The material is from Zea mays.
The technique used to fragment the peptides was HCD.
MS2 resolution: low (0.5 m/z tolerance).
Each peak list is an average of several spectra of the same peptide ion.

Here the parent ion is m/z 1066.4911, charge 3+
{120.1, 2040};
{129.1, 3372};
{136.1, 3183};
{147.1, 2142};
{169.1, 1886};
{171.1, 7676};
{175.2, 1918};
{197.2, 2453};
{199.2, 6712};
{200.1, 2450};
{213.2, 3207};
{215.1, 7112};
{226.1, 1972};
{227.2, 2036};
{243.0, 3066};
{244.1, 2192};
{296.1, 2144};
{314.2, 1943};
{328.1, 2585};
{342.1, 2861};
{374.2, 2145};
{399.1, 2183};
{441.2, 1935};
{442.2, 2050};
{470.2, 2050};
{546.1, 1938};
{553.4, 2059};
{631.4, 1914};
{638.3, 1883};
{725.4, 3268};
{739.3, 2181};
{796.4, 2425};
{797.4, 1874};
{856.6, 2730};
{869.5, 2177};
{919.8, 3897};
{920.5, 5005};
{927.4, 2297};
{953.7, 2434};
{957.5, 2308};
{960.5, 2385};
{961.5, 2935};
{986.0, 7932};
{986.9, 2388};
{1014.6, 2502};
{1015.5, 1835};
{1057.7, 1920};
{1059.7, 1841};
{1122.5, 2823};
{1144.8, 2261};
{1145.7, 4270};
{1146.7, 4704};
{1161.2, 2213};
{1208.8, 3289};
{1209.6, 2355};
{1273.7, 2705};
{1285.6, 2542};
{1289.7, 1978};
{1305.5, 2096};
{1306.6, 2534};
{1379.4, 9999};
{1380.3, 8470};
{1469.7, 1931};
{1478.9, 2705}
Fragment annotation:
y1-H2O 129.1
immonium Y 136.1
y1 147.1
a2 215.1
b2 243.0
y3 374.2
b4 441.2
y5 638.3
y6 725.4
y7 796.4
b18-H2O^2+ 856.6
y26^3+ 919.8
y8 927.4
y27^3+ 953.7
y17^2+ 960.5
y28^3+ 986.0
y9 1014.6
y9 13C 1015.5
y19^2+ 1059.7
y21^2+ 1144.8
y10 1145.7
y23^2+ 1208.8
y11 1305.5
y26^2+ 1379.4
Likeliest peptide: ELPTPDEGAGLVVHDAGAYC[+57.0215]MSMASTYNLK
How sure: 99%
PTMs: carbamidomethylation on C20
Molecular formula: C137H213N35O47S3
Theoretical neutral mass: 3196.4515 Da
Intensity explained: 42%
Backbone bonds with an ion: 16 of 29